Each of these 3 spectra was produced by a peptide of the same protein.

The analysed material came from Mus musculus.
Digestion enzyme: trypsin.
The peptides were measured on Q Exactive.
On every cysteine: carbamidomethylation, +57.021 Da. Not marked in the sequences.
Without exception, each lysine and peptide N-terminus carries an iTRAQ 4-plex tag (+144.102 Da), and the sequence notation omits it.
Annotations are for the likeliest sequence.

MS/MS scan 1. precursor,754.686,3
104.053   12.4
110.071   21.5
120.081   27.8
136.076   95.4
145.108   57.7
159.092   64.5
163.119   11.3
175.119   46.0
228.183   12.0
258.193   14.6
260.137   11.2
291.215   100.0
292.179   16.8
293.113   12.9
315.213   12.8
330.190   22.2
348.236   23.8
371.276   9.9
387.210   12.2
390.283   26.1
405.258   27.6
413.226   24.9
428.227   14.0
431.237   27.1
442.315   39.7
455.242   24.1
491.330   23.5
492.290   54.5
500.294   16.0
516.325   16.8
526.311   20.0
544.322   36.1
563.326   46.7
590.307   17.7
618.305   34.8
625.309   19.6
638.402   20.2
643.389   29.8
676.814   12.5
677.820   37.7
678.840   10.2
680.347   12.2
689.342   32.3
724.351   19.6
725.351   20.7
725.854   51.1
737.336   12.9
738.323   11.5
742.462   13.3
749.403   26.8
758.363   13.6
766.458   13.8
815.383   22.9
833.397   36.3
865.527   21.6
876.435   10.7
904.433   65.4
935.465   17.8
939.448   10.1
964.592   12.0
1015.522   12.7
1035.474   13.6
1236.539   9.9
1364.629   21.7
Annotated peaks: 291.22 y1 | 405.26 y2 | 492.29 y3 | 563.33 y4 | 749.40 y5 | 935.47 y7 | 292.18 b1 | 455.24 b2 | 618.31 b3 | 689.34 b4 | 833.40 b6 | 904.43 b7 | 1035.47 b8 | 758.36 b5-H2O | 815.38 b6-H2O | 590.31 a3 | 876.44 a7 | 293.11 int(YE) | 104.05 immonium M | 120.08 immonium F | 136.08 immonium Y | 159.09 immonium W | 145.11 whole tag
Top candidate: FYYASGAMYEGEWASNK, almost certain, 99%

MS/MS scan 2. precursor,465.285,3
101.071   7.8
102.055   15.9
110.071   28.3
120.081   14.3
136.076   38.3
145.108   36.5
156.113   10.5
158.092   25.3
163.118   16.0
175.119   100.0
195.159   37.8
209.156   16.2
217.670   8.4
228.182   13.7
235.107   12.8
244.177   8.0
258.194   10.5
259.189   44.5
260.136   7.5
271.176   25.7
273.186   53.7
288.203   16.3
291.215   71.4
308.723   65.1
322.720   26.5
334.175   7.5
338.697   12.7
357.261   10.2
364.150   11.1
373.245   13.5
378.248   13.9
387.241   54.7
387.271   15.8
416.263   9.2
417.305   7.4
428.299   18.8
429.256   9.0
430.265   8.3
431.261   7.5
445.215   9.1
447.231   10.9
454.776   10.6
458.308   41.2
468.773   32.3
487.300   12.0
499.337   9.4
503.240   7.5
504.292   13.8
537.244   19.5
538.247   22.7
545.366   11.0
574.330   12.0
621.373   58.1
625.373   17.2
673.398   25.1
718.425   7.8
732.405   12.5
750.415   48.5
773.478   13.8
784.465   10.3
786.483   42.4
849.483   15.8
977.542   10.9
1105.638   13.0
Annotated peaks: 175.12 y1 | 288.20 y2 | 387.27 y3 | 458.31 y4 | 621.37 y5 | 750.42 y6 | 849.48 y7 | 977.54 y8 | 417.31 b1 | 209.16 b1^2 | 545.37 b2 | 273.19 b2^2 | 322.72 b3^2 | 773.48 b4 | 387.24 b4^2 | 468.77 b5^2 | 504.29 b6^2 | 158.09 y1-NH3 | 271.18 y2-NH3 | 732.41 y6-H2O | 235.11 int(YA) | 334.18 int(YAV) | 364.15 int(EYA) | 101.07 immonium Q | 102.06 immonium E | 136.08 immonium Y | 145.11 whole tag
Top candidate: KQVEYAVLR, almost certain, 99%

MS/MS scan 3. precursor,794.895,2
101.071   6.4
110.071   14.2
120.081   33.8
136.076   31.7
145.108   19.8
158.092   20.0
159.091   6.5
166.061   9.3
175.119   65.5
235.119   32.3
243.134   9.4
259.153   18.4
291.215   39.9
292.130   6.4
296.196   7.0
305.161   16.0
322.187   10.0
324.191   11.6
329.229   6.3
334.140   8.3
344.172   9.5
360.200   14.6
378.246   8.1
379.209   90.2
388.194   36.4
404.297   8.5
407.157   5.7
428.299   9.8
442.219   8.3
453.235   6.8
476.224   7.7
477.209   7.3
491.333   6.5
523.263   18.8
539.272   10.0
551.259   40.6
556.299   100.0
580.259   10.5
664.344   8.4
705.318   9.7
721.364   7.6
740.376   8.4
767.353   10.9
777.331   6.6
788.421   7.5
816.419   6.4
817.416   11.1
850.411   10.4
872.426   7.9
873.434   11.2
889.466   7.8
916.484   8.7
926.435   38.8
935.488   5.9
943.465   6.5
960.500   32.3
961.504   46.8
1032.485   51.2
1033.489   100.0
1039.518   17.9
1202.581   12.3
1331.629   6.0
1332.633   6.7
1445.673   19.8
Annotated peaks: 175.12 y1 | 322.19 y2 | 379.21 y3 | 259.15 b1 | 388.19 b2 | 551.26 b3 | 664.34 b4 | 721.36 b5 | 850.41 b6 | 158.09 y1-NH3 | 305.16 y2-NH3 | 476.22 y4-NH3 | 360.20 a2 | 523.26 a3 | 334.14 int(GEF) | 120.08 immonium F | 136.08 immonium Y | 145.11 whole tag
Top candidate: NEYIGEFVNGFR, almost certain, 99%

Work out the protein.
Radial spoke head 10 homolog B (Rsph10b, E9PYQ0).

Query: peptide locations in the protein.
NEYIGEFVNGFR (282-293), FYYASGAMYEGEWASNK (299-315), KQVEYAVLR (417-425).

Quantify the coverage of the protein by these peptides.
Residue count: 38 covered of 876 total (4%).